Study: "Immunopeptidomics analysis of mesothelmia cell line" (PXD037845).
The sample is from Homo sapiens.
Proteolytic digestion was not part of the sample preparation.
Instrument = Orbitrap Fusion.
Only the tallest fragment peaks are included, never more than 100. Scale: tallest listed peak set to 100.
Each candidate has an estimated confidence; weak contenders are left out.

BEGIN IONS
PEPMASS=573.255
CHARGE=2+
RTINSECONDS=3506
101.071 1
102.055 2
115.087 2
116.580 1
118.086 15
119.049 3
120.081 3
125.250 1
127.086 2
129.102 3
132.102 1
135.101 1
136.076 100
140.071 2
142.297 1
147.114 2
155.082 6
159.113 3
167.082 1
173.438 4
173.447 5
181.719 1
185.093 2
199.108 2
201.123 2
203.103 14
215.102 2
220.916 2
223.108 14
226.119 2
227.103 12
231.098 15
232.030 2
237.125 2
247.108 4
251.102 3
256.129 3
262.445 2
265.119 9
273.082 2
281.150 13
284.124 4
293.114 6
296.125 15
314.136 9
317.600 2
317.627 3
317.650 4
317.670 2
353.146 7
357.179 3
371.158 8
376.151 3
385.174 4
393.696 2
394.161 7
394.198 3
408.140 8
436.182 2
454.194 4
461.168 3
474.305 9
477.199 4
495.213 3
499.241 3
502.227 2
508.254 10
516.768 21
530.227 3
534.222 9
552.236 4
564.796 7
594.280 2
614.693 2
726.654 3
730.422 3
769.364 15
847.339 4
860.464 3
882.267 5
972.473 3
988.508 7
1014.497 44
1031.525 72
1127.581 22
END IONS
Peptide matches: {"TEYTGPESYV": 0.99}
Neutral mass: 1144.495 Da
Labelled peaks: imm Y = 136.076, y1 = 118.086, b2 = 231.098, int PES-H2O = 296.125, a2 = 203.103, y2 = 281.150, b5-H2O = 534.222, int PES = 314.136, int GPES = 371.158, b3 = 394.161, b8-H2O = 847.339, int TGPE = 385.174, int GPE = 284.124, b5 = 552.236, b4-H2O = 477.199, int TGP = 256.129, b4 = 495.213, b3-H2O = 376.151, y5 = 594.280, imm E = 102.055